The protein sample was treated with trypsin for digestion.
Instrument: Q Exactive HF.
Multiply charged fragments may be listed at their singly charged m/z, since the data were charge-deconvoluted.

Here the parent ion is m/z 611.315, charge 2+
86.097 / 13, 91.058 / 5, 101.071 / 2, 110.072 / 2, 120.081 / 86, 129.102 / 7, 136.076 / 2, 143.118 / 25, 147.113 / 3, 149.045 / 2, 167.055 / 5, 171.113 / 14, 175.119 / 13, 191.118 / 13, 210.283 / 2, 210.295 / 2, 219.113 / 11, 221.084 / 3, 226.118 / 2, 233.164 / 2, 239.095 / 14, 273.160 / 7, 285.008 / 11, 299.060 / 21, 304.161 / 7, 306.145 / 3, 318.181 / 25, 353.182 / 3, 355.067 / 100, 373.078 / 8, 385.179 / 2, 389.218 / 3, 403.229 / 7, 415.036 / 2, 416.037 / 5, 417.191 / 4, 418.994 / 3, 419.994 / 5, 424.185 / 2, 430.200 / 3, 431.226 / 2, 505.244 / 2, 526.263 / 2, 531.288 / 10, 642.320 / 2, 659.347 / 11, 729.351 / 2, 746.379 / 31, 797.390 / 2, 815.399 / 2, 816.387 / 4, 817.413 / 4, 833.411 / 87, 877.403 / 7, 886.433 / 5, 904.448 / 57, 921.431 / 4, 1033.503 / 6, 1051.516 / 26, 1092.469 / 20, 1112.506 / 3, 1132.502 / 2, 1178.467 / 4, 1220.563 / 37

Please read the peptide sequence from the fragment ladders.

The precursor, m/z 611.315 with charge state 2+, has neutral mass 1220.615 Da.

Beginning at water plus a proton (19.018), read the y ions from the C-terminus:
y1 175.119: +156.101 = R
y2 304.161: +129.042 = E
y3 403.229: +99.068 = V
y4 531.288: +128.059 = Q
y5 659.347: +128.059 = Q
y6 746.379: +87.032 = S
y7 833.411: +87.032 = S
y8 904.448: +71.037 = A
y9 1051.516: +147.068 = F
What remains between the final y ion and the whole peptide (MH+)? 170.11 = a gap that could be A + V, or G + L/I

b series, read from the N-terminus, beginning at a proton (1.007):
b2 171.113: +170.106 = a gap that could be A + V, or G + L/I
b3 318.181: +147.068 = F
b4 389.218: +71.037 = A

Combined: {170.106}FASSQQVER. These steps give only the mass of each gap.

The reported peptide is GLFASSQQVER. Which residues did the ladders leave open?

- GL: calculated 170.106, observed 170.106
Peptide mass: 1220.615 Da (calculated).

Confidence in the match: very high
Ions assigned: 833.411 [y7], 120.081 [immonium F], 904.448 [y8], 746.379 [y6], 1051.516 [y9], 143.118 [a2], 318.181 [b3], 171.113 [b2], 191.118 [int(FA-CO)], 175.119 [y1], 86.097 [immonium L/I], 219.113 [int(FA)], 659.347 [y5], 531.288 [y4], 304.161 [y2], 403.229 [y3], 1033.503 [y9-H2O], 886.433 [y8-H2O], 816.387 [y7-NH3], 306.145 [int(FAS)], 389.218 [b4], 101.071 [immonium Q], 815.399 [y7-H2O], 642.320 [y5-NH3], 526.263 [y9++], 729.351 [y6-NH3]